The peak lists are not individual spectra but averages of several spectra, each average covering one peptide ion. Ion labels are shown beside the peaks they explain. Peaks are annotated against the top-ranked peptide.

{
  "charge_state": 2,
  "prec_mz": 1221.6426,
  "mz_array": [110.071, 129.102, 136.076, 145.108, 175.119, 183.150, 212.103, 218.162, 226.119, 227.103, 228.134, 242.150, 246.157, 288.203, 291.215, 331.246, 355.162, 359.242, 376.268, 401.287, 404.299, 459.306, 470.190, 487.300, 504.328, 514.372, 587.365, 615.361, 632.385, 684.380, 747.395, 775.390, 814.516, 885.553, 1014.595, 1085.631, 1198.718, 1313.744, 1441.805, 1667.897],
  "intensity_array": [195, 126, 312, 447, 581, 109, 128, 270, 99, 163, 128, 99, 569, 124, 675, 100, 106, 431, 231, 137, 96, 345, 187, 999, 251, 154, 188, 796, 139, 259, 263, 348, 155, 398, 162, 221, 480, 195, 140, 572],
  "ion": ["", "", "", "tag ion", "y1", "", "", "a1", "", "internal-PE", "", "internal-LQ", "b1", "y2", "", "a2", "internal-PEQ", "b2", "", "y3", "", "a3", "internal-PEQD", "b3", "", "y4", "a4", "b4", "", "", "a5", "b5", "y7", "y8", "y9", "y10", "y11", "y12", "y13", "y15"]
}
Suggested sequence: (+144.10)-TLQQC(+57.02)PEQDLAEASNVLLLR, probability 99%
Intensity explained: 76%
Cleavages seen: 16 of 19

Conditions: The sample material stems from Plasmodium falciparum. Which fragmentation method? HCD.